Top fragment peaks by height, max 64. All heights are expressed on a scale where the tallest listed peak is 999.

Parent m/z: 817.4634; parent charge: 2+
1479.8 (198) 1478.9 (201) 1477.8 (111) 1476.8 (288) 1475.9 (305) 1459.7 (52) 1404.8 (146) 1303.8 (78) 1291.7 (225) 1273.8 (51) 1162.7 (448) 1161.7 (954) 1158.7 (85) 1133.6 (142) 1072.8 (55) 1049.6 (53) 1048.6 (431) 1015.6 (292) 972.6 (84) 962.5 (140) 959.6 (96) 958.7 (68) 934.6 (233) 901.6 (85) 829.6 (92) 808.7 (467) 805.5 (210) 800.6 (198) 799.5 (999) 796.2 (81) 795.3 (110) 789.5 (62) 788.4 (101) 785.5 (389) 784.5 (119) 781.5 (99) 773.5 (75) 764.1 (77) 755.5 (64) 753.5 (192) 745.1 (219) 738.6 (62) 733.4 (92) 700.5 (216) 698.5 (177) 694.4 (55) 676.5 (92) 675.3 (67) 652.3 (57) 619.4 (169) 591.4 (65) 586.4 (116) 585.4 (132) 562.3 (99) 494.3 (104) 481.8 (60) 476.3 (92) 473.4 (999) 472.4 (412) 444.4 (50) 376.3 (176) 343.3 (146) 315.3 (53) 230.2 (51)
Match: [TMT6plex]-LEFGEENLPK[TMT6plex]
Match probability: 0.99
Alternatives: nothing close
Chemical formula: C69[13C]8H122N14[15N]2O22
Theoretical neutral mass: 1632.9129 Da
Intensity explained: 50%
Source protein: A-kinase anchor protein 9 (AKAP9, Q99996)
Position in protein: 1290-1299
Protein's organism: Homo sapiens
Neutral mass: 1632.912 Da
Marked peaks: a1 (315.3), b1 (343.3), y1 (376.3), a2 (444.4), b2 (472.4), y2 (473.4), a3 (591.4), b3 (619.4), b4 (676.5), y4 (700.5), b5 (805.5), parent-H2O++ (808.7), y5 (829.6), b6 (934.6), y6 (958.7), y7 (1015.6), b7 (1048.6), b7 iso1 (1049.6), b8 (1161.7), y8 (1162.7), y9-H2O (1273.8), y9 (1291.7)

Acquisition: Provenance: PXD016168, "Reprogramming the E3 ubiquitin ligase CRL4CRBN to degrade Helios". Species: Homo sapiens. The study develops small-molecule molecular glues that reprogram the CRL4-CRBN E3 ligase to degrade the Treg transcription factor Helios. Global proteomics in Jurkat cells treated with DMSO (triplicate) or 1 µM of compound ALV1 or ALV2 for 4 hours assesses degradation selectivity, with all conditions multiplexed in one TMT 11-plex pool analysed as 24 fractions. Protein digestion was performed with trypsin. Instrument: Orbitrap Fusion Lumos (fragmentation by CID). Expect fragment mass errors of up to 0.5 m/z.